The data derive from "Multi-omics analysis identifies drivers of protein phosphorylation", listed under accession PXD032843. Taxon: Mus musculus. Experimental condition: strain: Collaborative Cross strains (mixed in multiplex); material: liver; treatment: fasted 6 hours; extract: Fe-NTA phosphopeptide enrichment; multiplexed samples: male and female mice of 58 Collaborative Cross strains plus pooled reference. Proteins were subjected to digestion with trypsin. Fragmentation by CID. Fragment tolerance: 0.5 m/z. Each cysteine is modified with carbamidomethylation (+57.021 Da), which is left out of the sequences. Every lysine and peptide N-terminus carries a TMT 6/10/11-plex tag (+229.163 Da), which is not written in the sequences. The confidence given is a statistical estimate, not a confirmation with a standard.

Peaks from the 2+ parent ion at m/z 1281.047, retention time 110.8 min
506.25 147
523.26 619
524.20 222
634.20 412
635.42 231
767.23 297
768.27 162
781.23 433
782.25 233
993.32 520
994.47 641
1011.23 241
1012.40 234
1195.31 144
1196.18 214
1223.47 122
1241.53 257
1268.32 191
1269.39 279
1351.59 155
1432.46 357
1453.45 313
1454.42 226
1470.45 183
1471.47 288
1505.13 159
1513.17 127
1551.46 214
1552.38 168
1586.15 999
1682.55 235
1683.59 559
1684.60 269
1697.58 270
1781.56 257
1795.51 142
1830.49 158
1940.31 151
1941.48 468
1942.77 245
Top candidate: IYQFPDCDS(+79.97)DEDEDFK, probability 99%
Chemical formula: C103[13C]8H160N21[15N]2O42PS
Calculated mass: 2560.0759 Da
Backbone bonds with an ion: 9 of 15
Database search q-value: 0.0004
From protein: Septin-4 (Septin4, P28661)
Measured neutral mass: 2560.079 Da
Residues the ladder does not order: I1-Y2, C7-D8, S9-D10, E11-D12, E13-D14, F15-K16
Marked peaks:
- 506.25: b2
- 523.26: y2
- 524.20: y2+i
- 634.20: b3
- 767.23: y4
- 768.27: y4+i
- 781.23: b4
- 782.25: b4+i
- 993.32: b6
- 1011.23: y6
- 1195.31: y8-H3PO4
- 1268.32: b8
- 1470.45: y10-H3PO4
- 1551.46: y10-NH3
- 1552.38: y10-NH3+i
- 1682.55: y12-H3PO4
- 1683.59: y11
- 1684.60: y11+i